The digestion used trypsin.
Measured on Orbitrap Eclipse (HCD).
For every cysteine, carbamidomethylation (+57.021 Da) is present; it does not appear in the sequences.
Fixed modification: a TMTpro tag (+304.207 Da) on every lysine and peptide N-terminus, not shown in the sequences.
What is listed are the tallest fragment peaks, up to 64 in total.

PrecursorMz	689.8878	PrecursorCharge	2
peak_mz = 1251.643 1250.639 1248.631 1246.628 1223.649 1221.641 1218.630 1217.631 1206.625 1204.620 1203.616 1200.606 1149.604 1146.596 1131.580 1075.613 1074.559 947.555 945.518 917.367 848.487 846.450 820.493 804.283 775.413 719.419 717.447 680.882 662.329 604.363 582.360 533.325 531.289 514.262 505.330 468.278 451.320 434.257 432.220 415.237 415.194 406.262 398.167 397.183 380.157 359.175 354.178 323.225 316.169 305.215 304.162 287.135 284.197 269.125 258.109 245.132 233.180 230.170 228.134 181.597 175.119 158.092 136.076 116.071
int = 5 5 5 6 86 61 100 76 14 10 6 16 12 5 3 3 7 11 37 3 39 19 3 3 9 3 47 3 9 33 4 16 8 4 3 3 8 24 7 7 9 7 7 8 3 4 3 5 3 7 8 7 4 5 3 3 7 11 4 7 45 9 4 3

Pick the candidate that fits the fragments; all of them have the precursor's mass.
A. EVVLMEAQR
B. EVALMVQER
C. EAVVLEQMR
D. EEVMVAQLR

EVALMVQER, labeled B. A count of matched b and y ions gives 5 for A, 15 for B, 5 for C and 3 for D.

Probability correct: 99%
Fragment matches: 158.092 is y1-NH3 | 175.119 is y1 | 284.197 is int. VAL | 287.135 is y2-NH3 | 304.162 is y2 | 305.215 is tag ion | 316.169 is int. ALM | 359.175 is int. MVQ | 406.262 is a1 | 415.194 is y3-NH3 | 415.237 is int. VALM | 432.220 is y3 | 434.257 is b1 | 505.330 is a2 | 514.262 is y4-NH3 | 531.289 is y4 | 533.325 is b2 | 604.363 is b3 | 662.329 is y5 | 680.882 is prec-H2O^2+ | 717.447 is b4 | 775.413 is y6 | 820.493 is a5 | 846.450 is y7 | 848.487 is b5 | 945.518 is y8 | 947.555 is b6 | 1075.613 is b7